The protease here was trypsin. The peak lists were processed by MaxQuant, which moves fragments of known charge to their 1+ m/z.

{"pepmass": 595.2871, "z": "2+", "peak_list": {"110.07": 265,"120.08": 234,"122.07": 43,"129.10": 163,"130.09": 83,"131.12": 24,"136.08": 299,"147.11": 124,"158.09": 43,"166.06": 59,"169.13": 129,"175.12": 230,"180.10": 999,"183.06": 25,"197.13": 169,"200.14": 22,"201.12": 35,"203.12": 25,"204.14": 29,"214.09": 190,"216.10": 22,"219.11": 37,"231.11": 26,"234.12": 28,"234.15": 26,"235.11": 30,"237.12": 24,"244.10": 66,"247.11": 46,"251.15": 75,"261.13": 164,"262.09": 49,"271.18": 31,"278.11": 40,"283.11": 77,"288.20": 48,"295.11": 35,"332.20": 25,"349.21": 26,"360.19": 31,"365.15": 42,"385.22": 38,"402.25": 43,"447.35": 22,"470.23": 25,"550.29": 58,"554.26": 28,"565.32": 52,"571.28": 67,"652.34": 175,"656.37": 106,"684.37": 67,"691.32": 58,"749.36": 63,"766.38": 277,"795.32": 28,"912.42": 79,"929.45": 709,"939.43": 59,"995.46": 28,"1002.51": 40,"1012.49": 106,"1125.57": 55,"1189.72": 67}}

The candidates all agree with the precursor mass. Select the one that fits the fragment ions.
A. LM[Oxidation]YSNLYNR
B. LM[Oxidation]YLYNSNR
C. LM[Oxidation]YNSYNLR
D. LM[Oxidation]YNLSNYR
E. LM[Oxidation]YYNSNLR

The answer is C, LM[Oxidation]YNSYNLR. Ion types: b and y; matched: 5 for A, 4 for B, 8 for C, 5 for D and 6 for E.

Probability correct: 0.99
Peak annotations:
175.12: y1
288.20: y2
402.25: y3
565.32: y4
652.34: y5
766.38: y6
929.45: y7
261.13: b2
158.09: y1-NH3
271.18: y2-NH3
385.22: y3-NH3
749.36: y6-NH3
912.42: y7-NH3
1012.49: y8-CH4SO
197.13: b2-CH4SO
360.19: b3-CH4SO
365.15: internal-YNS
136.08: immonium Y